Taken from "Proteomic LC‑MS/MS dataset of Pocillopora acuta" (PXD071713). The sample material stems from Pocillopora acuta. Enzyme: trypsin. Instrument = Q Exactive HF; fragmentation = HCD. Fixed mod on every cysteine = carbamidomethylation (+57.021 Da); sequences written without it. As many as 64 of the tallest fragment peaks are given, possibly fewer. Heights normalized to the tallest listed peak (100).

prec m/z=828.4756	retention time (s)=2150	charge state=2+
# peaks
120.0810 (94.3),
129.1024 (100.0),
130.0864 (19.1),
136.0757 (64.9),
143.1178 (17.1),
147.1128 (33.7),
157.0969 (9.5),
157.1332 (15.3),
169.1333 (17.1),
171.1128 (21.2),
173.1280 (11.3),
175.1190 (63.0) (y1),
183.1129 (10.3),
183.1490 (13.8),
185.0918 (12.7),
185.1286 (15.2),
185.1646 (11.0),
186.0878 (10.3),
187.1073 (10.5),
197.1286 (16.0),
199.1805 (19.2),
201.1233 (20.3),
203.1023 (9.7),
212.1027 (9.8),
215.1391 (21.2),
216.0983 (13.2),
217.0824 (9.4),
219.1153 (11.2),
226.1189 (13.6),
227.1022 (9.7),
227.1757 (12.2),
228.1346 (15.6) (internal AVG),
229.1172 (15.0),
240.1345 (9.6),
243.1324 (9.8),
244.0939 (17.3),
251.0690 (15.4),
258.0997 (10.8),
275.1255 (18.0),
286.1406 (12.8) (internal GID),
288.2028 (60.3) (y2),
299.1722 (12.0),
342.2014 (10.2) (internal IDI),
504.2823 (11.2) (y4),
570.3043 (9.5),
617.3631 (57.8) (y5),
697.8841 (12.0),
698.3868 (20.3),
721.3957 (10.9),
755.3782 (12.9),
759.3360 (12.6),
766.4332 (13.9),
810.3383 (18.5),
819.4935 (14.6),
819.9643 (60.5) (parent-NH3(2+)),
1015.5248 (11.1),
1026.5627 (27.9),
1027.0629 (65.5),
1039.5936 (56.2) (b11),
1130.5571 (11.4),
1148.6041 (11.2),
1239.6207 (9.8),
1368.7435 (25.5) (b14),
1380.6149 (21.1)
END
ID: RIAVGIGSGIDISELR (0.90)
PTMs: none
Molecular formula: C71H126N22O23
Theoretical neutral mass: 1654.9366 Da
Precursor error: +0.0 ppm
Share of listed intensity explained: 26%
Bonds covered: 4 of 15
Order taken from the database: R1-D11, S13-E14